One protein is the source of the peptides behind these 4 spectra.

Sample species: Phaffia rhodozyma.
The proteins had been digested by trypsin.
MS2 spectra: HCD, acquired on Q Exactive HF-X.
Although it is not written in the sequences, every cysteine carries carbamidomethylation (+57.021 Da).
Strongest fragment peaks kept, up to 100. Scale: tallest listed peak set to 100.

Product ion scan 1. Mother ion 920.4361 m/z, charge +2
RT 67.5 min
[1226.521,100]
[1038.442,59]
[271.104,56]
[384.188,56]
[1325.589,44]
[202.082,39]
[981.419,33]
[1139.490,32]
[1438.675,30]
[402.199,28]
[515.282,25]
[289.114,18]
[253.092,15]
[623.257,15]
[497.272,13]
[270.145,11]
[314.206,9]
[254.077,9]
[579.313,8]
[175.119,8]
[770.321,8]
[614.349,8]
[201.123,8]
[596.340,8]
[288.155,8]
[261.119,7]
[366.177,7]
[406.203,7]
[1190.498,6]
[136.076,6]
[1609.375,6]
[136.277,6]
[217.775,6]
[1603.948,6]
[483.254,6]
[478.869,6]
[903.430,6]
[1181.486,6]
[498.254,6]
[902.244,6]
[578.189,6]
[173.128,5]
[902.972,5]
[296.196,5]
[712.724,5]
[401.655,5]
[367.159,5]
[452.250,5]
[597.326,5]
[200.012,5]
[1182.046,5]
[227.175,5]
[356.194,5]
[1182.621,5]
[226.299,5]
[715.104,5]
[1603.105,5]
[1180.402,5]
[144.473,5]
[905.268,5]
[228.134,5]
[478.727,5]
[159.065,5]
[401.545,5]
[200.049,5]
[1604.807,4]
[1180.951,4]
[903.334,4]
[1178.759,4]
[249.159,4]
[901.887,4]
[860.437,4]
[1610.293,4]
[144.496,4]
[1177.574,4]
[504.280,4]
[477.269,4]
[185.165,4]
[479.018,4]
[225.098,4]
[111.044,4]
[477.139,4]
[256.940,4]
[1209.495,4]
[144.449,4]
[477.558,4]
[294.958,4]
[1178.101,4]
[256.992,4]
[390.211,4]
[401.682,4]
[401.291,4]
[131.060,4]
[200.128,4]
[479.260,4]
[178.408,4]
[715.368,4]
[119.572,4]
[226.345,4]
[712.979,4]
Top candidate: NSSILVSTGPNFGCGSSR
Match confidence: firm, 99%
Marked peaks: SI-CO internal 173.128; y1 175.119; SI internal 201.123; b2 202.082; IL internal 227.175; a3 261.119; SSI-H2O internal 270.145; b3-H2O 271.104; SSI internal 288.155; b3 289.114; SIL-H2O internal 296.196; SIL internal 314.206; b4-H2O 384.188; b4 402.199; y4 406.203; b5-H2O 497.272; b5-NH3 498.254; b5 515.282; b6-H2O 596.340; b6-NH3 597.326; b6 614.349; y6 623.257; y7 770.321; y9 981.419; y10 1038.442; y11 1139.490; y12-NH3 1209.495; y12 1226.521; y13 1325.589; y14 1438.675

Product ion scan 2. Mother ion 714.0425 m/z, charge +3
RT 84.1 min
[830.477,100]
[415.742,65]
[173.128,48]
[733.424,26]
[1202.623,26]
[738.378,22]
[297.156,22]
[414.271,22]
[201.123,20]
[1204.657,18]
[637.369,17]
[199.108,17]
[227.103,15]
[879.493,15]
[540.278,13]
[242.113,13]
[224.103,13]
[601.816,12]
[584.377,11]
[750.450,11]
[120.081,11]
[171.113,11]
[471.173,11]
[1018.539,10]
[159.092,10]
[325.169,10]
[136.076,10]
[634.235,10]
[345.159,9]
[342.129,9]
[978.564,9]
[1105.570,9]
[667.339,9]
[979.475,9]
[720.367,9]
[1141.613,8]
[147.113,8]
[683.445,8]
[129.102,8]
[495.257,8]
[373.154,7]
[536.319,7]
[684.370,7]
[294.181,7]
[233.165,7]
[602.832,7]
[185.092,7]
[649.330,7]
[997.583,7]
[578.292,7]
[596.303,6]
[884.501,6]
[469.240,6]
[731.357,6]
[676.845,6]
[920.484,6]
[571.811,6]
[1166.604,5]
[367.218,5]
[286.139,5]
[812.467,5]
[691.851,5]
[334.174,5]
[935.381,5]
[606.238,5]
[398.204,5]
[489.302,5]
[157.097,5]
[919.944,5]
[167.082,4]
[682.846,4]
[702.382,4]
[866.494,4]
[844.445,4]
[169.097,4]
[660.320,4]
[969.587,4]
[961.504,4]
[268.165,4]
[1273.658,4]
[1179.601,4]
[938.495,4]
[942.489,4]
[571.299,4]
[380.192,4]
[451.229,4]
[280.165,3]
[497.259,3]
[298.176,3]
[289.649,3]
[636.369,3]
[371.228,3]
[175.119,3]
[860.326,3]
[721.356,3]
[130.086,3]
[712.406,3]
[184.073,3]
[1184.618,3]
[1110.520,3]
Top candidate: SIPTPAQTAAPSGMPPFTQLK
Match confidence: firm, 99%
Marked peaks: Imm-F 120.081; y1-H2O 129.102; y1-NH3 130.086; y1 147.113; PS-CO internal 157.097; PS-H2O internal 167.082; PA internal 169.097; PT-CO internal 171.113; a2 173.128; PS internal 185.092; PT internal 199.108; b2 201.123; PSG-H2O internal 224.103; PSG internal 242.113; b3-H2O 280.165; PAQ internal 297.156; b3 298.176; y6 2+ 367.218; y3-NH3 371.228; PSGM internal 373.154; TPAQ internal 398.204; y7 2+ 415.742; PAQTA internal 469.240; y4 489.302; PTPAQ internal 495.257; PAQTAA internal 540.278; PTPAQT internal 596.303; y11 2+ 601.816; y5 636.369; PPFTQL internal 684.370; y6 733.424; y7-H2O 812.467; y7 830.477; b10-H2O 920.484; b10 938.495; y9 1018.539; y10 1105.570; b13 1179.601; y11-H2O 1184.618; y11 1202.623; y12 1273.658

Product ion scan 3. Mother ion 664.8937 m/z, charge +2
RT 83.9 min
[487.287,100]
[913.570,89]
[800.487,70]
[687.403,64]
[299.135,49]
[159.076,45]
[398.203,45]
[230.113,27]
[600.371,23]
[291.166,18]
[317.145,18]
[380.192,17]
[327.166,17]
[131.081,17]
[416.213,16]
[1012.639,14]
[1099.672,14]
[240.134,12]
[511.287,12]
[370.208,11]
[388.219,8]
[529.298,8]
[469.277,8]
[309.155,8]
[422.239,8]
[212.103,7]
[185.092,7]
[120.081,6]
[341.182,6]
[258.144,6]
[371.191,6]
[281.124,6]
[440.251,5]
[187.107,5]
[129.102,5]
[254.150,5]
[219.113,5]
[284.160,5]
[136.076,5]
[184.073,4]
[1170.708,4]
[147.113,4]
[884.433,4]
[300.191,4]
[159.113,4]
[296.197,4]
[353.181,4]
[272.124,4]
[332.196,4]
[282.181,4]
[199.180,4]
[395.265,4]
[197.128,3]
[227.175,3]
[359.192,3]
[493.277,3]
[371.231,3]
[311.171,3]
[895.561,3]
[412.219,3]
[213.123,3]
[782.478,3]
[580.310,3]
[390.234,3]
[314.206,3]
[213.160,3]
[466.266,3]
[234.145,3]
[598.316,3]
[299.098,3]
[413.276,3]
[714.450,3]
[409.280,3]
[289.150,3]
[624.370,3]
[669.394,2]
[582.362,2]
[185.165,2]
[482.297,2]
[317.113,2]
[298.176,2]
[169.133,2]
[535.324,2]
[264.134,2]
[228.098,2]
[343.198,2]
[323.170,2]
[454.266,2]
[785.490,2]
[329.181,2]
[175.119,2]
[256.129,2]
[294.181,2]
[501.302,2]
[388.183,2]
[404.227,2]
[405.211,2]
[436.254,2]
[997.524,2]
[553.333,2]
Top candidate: SAASVILSLPVGSK
Match confidence: firm, 99%
Marked peaks: y1-H2O 129.102; a2 131.081; y1 147.113; b2 159.076; SV-CO internal 159.113; PV-CO internal 169.133; VI-CO internal 185.165; SV internal 187.107; PV internal 197.128; IL-CO internal 199.180; b3-H2O 212.103; VI internal 213.160; IL internal 227.175; b3 230.113; y2 234.145; ASV-H2O internal 240.134; PVG internal 254.150; ASV internal 258.144; SVI-H2O internal 282.181; a4 289.150; y3 291.166; ILS-H2O internal 296.197; SLP internal 298.176; b4-H2O 299.135; SVI internal 300.191; ILS internal 314.206; b4 317.145; AASV internal 329.181; PVGS internal 341.182; ASVI internal 371.231; a5 388.219; y4 390.234; b5-H2O 398.203; SVIL internal 413.276; b5 416.213; y5-H2O 469.277; y5 487.287; a6 501.302; b6-H2O 511.287; b6 529.298; y6-H2O 582.362; y6 600.371; b7-H2O 624.370; y7-H2O 669.394; y7 687.403; y8-H2O 782.478; y8 800.487; y9-H2O 895.561; y9 913.570; y10 1012.639; y11 1099.672; y12 1170.708

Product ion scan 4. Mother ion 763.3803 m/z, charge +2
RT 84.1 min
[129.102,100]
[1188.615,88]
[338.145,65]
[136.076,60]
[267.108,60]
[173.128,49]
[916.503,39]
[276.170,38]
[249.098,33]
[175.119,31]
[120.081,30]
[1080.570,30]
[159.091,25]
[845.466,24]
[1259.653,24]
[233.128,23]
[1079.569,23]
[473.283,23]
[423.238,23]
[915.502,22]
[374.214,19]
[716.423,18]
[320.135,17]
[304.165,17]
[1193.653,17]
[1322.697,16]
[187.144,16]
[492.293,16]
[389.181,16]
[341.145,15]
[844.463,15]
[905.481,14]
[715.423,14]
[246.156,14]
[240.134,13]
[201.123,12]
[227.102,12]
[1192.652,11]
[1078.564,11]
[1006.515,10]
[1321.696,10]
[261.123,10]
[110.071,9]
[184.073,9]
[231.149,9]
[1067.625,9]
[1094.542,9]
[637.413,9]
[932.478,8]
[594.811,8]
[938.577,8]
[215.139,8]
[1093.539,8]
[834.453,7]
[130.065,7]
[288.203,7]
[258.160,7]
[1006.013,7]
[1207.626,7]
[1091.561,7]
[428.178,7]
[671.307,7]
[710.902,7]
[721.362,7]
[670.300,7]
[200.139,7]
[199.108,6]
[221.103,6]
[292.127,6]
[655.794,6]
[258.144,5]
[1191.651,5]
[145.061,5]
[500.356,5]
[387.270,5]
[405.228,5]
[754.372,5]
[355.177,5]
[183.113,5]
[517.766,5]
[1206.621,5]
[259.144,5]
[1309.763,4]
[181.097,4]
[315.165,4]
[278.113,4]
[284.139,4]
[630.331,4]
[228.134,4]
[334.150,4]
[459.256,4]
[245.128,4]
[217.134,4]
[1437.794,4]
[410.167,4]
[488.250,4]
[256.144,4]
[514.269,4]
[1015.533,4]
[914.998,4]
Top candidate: EHAPWALNDFGIR
Match confidence: firm, 99%
Marked peaks: Imm-H 110.071; Imm-F 120.081; Imm-W 159.091; y1 175.119; b2-H2O 249.098; b2 267.108; y2 288.203; b3-H2O 320.135; b3 338.145; APW internal 355.177; y4 492.293; y10 2+ 594.811; y11 2+ 630.331; y6 721.362; precursor-H2O 2+ 754.372; y7 834.453; y8 905.481; y9 1091.561; y10 1188.615; y11 1259.653

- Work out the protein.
  3-isopropylmalate dehydratase (A0A0F7SJE7).

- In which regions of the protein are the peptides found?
  SAASVILSLPVGSK (370-383), SIPTPAQTAAPSGMPPFTQLK (528-548), NSSILVSTGPNFGCGSSR (607-624), EHAPWALNDFGIR (625-637).

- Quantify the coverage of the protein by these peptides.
  66 of the 768 residues, or 9%.